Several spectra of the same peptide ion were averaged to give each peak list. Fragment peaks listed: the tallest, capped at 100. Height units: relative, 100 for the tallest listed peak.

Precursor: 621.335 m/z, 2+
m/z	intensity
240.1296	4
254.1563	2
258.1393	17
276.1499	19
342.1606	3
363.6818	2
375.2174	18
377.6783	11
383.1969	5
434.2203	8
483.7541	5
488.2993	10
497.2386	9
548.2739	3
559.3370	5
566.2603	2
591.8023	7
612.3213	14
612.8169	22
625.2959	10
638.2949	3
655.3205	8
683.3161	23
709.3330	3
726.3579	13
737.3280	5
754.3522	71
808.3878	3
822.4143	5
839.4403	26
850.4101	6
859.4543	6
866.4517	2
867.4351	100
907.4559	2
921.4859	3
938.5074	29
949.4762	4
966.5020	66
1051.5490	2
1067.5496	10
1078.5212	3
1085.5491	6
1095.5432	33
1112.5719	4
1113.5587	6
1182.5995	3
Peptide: RPENWALVEK
Probability: 0.99
Mods: none
Elemental formula: C56H88N16O16
Intensity explained: 90%
Residues the ladder does not order: none
Assigned peaks: 867.44 is b7, 754.35 is b6, 966.50 is b8, 1095.54 is b9, 938.51 is a8, 839.44 is a7, 683.32 is b5, 612.82 is prec-NH3++, 276.15 is y2, 375.22 is y3, 258.14 is y2-H2O, 612.32 is prec-H2O++, 726.36 is a6, 377.68 is b6++, 488.30 is y4, 1067.55 is a9, 497.24 is b4, 655.32 is a5, 434.22 is b7++, 859.45 is y7, 850.41 is b7-NH3, 1085.55 is y9, 483.75 is b8++, 383.20 is b3, 559.34 is y5, 737.33 is b6-NH3, 949.48 is b8-NH3, 342.16 is b5++, 1078.52 is b9-NH3, 548.27 is b9++, 254.16 is b2

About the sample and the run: Origin (species): Zea mays. Which fragmentation method? CID.